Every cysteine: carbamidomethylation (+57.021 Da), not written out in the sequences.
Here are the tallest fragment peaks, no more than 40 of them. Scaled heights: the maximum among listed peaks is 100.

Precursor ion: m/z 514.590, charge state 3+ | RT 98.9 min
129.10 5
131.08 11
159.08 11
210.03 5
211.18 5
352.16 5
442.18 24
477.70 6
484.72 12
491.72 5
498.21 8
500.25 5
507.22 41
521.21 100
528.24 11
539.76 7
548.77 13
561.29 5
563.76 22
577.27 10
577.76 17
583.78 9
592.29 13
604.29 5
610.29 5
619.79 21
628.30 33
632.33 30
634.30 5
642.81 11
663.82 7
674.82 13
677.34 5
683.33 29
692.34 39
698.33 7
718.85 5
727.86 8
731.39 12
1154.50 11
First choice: SASLSPPYAELIQK, carrying a calcium ion in place of two protons (+37.947 Da) at an undetermined site
Posterior probability: 40%
Next best: something else 60%
Neutral mass: 1540.748 Da
What each peak is: 692.34 y12^2 | 683.33 y12-H2O^2 | 548.77 y9^2 | 592.29 y10^2 | 131.08 a2 | 1154.50 b11 | 583.78 y10-NH3^2 | 727.86 y13^2 | 539.76 y9-H2O^2 | 129.10 y1-H2O | 500.25 y8^2 | 718.85 y13-H2O^2 | 491.72 y8-NH3^2

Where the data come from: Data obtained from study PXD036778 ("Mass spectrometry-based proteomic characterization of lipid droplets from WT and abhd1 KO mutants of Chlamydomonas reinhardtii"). Species sampled: Chlamydomonas reinhardtii. Recorded for this sample: material: isolated lipid droplets; treatment: nitrogen starvation; genotype: abhd1-1 knockout. Enzymatic digestion was performed using trypsin. What were the spectra measured on? Q Exactive HF.